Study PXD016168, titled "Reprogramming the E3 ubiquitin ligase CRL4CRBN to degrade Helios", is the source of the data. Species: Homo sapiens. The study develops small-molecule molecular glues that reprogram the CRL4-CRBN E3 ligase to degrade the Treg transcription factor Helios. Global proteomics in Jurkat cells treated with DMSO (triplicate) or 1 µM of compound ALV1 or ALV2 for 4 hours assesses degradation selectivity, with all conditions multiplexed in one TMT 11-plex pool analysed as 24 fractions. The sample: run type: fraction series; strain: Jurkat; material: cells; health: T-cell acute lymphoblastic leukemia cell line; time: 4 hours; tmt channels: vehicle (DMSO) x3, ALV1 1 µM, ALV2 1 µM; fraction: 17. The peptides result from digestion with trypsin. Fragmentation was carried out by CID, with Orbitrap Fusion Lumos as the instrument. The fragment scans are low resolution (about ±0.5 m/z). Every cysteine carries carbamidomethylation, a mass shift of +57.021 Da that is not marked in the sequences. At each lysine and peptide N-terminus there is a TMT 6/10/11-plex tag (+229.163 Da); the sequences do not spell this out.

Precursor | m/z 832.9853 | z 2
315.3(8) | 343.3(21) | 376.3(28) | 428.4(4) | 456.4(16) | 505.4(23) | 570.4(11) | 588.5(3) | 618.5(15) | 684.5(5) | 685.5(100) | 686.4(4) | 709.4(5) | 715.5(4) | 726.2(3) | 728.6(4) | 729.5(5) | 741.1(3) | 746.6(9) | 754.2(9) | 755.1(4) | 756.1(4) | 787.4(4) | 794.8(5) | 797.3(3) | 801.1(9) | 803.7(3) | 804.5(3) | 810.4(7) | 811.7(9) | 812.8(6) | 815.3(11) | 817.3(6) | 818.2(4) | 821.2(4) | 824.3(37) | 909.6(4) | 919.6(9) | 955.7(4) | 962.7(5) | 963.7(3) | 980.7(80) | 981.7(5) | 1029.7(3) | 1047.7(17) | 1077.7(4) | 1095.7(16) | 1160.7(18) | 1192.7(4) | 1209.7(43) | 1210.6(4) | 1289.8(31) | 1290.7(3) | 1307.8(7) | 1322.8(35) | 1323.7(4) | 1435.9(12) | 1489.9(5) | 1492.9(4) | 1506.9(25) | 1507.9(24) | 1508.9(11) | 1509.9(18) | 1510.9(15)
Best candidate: LINDFSQIEK
Est. probability: 99%
Modified residues: only the fixed ones | Theoretical neutral mass: 1663.9551 Da | Bond coverage: 8 of 9 | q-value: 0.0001 | Source protein: Coiled-coil domain-containing protein 152 (CCDC152, Q4G0S7) | Protein's organism: Homo sapiens | Precursor neutral mass: 1663.956 Da
Assignments:
315.3(8) a1 | 343.3(21) b1 | 376.3(28) y1 | 428.4(4) a2 | 456.4(16) b2 | 505.4(23) y2 | 570.4(11) b3 | 588.5(3) n/a | 618.5(15) y3 | 684.5(5) n/a | 685.5(100) b4 | 686.4(4) b4 isotope | 709.4(5) n/a | 715.5(4) n/a | 726.2(3) n/a | 728.6(4) y4-H2O | 729.5(5) y4-NH3 | 741.1(3) n/a | 746.6(9) y4 | 754.2(9) n/a | 755.1(4) n/a | 756.1(4) n/a | 787.4(4) n/a | 794.8(5) n/a | 797.3(3) n/a | 801.1(9) n/a | 803.7(3) n/a | 804.5(3) a5 | 810.4(7) n/a | 811.7(9) n/a | 812.8(6) n/a | 815.3(11) n/a | 817.3(6) n/a | 818.2(4) n/a | 821.2(4) n/a | 824.3(37) prec-H2O++ | 909.6(4) n/a | 919.6(9) b6 | 955.7(4) n/a | 962.7(5) y6-H2O | 963.7(3) n/a | 980.7(80) y6 | 981.7(5) y6 isotope | 1029.7(3) b7-H2O | 1047.7(17) b7 | 1077.7(4) y7-H2O | 1095.7(16) y7 | 1160.7(18) b8 | 1192.7(4) y8-NH3 | 1209.7(43) y8 | 1210.6(4) y8 isotope | 1289.8(31) b9 | 1290.7(3) b9 isotope | 1307.8(7) n/a | 1322.8(35) y9 | 1323.7(4) y9 isotope | 1435.9(12) n/a | 1489.9(5) n/a | 1492.9(4) n/a | 1506.9(25) n/a | 1507.9(24) n/a | 1508.9(11) n/a | 1509.9(18) n/a | 1510.9(15) n/a